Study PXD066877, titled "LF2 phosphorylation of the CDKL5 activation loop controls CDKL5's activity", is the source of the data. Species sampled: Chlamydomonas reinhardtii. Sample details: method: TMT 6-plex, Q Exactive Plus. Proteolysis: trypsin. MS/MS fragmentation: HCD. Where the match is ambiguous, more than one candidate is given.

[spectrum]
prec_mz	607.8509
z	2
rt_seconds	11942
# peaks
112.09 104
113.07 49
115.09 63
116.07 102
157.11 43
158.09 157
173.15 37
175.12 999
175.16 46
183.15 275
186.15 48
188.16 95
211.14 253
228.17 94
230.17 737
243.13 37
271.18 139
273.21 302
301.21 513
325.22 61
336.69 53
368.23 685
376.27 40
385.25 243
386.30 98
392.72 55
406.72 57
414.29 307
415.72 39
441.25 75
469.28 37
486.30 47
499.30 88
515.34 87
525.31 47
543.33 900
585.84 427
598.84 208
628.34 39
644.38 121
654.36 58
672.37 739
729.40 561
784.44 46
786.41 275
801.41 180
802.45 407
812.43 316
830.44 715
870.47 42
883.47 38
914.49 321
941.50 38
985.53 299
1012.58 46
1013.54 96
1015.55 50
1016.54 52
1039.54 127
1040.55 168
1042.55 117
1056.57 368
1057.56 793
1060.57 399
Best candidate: (tmt)-ALEEGTPLR [99%]
PTMs: a TMT 6/10/11-plex tag on the N-terminus
Formula: C50[13C]4H92N13[15N]O17
Mass error: +0.3 ppm
Share of listed intensity explained: 68%
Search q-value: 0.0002
Protein: PF6 protein (CHLRE_10g434400v5, Q9ATK5)
Location: 272-280
Species: Chlamydomonas reinhardtii
Order not fixed by the main ion series: P7-L8
Ion assignments:
175.12	y1
543.33	b3
672.37	b4
230.17	cleaved tag
830.44	b6
368.23	y3-NH3
729.40	b5
301.21	b1
802.45	a6
914.49	y8
812.43	b6-H2O
414.29	b2
273.21	a1
183.15	PL-CO internal
211.14	PL internal
385.25	y3
598.84	prec-H2O^2
801.41	y7
158.09	y1-NH3
271.18	y2-NH3
644.38	a4
112.09	imm(R-NH3)
386.30	a2
515.34	a3
486.30	y4
525.31	y5-H2O
157.11	y1-H2O
243.13	LE internal
469.28	y4-NH3